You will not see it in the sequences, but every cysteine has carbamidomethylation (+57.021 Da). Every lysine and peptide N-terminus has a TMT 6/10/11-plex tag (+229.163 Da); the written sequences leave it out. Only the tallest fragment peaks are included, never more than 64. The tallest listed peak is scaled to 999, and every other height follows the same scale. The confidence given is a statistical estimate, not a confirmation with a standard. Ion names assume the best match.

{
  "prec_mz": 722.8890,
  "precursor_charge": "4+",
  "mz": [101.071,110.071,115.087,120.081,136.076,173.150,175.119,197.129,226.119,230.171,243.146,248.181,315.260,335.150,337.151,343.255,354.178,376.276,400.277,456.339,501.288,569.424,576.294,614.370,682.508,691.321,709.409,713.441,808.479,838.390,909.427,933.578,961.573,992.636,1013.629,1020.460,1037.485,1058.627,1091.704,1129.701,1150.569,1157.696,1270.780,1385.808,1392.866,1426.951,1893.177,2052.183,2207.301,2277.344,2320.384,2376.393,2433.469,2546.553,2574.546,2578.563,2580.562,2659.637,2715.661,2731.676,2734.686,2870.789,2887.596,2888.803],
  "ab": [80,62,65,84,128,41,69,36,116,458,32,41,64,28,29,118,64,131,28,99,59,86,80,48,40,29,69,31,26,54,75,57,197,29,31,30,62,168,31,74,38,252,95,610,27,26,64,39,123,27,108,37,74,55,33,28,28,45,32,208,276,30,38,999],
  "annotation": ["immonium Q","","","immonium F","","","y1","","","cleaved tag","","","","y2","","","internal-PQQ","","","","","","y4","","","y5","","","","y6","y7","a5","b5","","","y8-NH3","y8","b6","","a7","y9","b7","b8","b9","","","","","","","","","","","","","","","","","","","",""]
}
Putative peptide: KGTSEPVLDPQQIQAFDQLCR (almost certain, 99%)
Calculated monoisotopic mass: 2887.5268 Da; Precursor error: +0.0 ppm; Explained intensity: 41%; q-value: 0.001; Order not fixed by the main ion series: K1-E5, P10-Q12, Q18-L19

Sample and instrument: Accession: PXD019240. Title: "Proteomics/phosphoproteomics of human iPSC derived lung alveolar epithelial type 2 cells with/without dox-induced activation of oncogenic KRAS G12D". Sample from Homo sapiens. Sample conditions: strain: iPSC line with NKX2-1 GFP and SFTPC tdTomato reporters; material: iPSC-derived alveolar epithelial type 2 cells; genotype: doxycycline-inducible KRAS G12D in AAVS1; extract: whole proteome; tmt mix: doxycycline vs vehicle. enzyme=trypsin. Acquisition instrument: Q Exactive HF-X. Processing: isotope clusters collapsed and converted to charge 1; other peaks left as measured.